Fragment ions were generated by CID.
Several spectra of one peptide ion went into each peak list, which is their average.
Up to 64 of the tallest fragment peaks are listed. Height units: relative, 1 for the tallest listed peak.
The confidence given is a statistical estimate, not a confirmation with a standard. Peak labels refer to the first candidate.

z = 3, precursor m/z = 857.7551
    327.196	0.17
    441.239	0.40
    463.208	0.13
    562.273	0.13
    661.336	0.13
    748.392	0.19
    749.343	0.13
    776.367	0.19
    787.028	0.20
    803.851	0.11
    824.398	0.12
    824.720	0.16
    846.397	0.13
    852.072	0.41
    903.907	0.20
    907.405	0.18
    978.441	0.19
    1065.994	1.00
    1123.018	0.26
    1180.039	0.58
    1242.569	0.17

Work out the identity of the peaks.
327.196 is b3 | 441.239 is b4 | 463.208 is y4 | 562.273 is y5 | 661.336 is y6 | 748.392 is b7-NH3 | 776.367 is y7 | 787.028 is y21+++ | 803.851 is y14++ | 824.398 is b15-NH3++ | 824.720 is y22+++ | 852.072 is parent-NH3+++ | 903.907 is y16++ | 907.405 is y8 | 978.441 is y9 | 1065.994 is y19++ | 1123.018 is y20++ | 1180.039 is y21++

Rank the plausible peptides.
VLNNPNITVHFNTEAMDVVSNDK - secure, 99%